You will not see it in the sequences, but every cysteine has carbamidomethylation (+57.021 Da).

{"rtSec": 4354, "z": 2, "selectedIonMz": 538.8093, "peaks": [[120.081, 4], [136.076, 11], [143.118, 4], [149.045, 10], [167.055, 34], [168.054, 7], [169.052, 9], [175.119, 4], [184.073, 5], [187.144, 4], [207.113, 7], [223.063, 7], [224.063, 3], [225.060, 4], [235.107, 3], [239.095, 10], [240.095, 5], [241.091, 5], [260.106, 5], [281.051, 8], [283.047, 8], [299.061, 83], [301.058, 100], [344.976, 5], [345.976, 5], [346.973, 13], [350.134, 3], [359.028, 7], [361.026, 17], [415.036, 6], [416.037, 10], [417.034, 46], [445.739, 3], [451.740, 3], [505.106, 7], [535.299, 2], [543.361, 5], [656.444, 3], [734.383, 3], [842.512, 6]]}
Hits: {"YADAILLAAR": "high, 90%"}
Elemental formula: C49H81N13O14
Theoretical neutral mass: 1075.6026 Da
Precursor error: +1.3 ppm
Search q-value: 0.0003
Organism: Phaffia rhodozyma
Peak assignments: 175.119 (y1) | 543.361 (y5) | 656.444 (y6) | 842.512 (y8) | 235.107 (b2) | 350.134 (b3) | 207.113 (a2) | 136.076 (Imm-Y)

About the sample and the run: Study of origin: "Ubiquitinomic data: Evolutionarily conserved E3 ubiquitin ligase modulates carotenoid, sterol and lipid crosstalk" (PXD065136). This sample is of Phaffia rhodozyma origin. The sample: strain: CBS 6938; material: cells; time: 12 h culture; extract: K-ε-GG ubiquitin remnant peptide enrichment. Proteolytic enzyme: trypsin. These are HCD spectra acquired on Q Exactive HF-X.